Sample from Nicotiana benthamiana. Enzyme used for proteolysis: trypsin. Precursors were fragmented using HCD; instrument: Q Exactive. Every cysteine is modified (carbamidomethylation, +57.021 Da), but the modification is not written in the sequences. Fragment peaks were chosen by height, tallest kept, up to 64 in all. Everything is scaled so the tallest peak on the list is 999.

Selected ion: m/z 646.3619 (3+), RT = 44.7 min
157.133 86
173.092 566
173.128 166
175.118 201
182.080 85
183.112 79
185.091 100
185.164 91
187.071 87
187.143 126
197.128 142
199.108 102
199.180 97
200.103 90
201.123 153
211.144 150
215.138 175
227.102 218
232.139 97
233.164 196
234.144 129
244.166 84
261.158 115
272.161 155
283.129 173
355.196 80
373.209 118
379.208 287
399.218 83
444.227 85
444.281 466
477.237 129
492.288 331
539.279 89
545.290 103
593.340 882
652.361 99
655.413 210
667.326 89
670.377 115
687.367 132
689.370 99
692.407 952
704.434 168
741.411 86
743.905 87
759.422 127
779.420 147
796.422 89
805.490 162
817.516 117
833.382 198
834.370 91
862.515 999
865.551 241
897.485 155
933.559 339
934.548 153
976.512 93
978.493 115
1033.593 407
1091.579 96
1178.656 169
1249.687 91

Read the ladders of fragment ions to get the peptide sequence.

Since the precursor at m/z 646.3619 has charge 3+, its neutral mass is 1936.064 Da.

y series, read from the C-terminus, starting from water plus a proton (19.018):
y1 175.118: +156.100 = R
y2 232.139: +57.021 = G
y3 379.208: +147.069 = F
y4 492.288: +113.080 = L/I
y5 593.340: +101.052 = T
y6 692.407: +99.067 = V
y7 805.490: +113.083 = L/I
y8 862.515: +57.025 = G
y9 933.559: +71.044 = A
y? 1178.656: +245.097 = maybe M + N; order not shown
y? 1249.687: +71.031 = A
From the end of the y ladder to the whole peptide (MH+): 687.38 = a stretch of undetermined residues

The b ions, taken from the N-terminus, build up from a proton (1.007):
b2 173.092: +172.085 = maybe A + T; order not shown
b3 272.161: +99.069 = V
b4 373.209: +101.048 = T
b? 759.422: +386.213 = a stretch of undetermined residues

Across the two ladders, b 373.209 to the complement of y 1249.687: 315.18 = a stretch of undetermined residues

Reading, N- to C-terminus: (172.085 Da)VT(315.18 Da)A(245.097 Da)AGLVTLFGR (unresolved stretches are given as masses). Leu and Ile weigh the same, so both are written L.

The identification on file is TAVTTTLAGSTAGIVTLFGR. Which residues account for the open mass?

TA accounts for the 172.085 gap (calc. 172.085).
TTL accounts for the 315.18 gap (calc. 315.179).
GST accounts for the 245.097 gap (calc. 245.101).
Whole peptide: calculated 1936.063 Da, measured 1936.064.

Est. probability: 0.99
Interpreted peaks: 862.515 y8 | 692.407 y6 | 593.340 y5 | 173.092 b2 | 933.559 y9 | 492.288 y4 | 379.208 y3 | 175.118 y1 | 233.164 internal-LF-CO | 215.138 internal-TL | 1178.656 y12 | 173.128 internal-VT-CO | 805.490 y7 | 272.161 b3 | 201.123 internal-VT | 197.128 internal-TL-H2O | 759.422 b8 | 187.143 internal-TL-CO | 373.209 b4 | 261.158 internal-LF | 670.377 b7-H2O | 232.139 y2 | 1249.687 y13 | 741.411 b8-H2O | 244.166 a3 | 355.196 b4-H2O | 183.112 internal-VT-H2O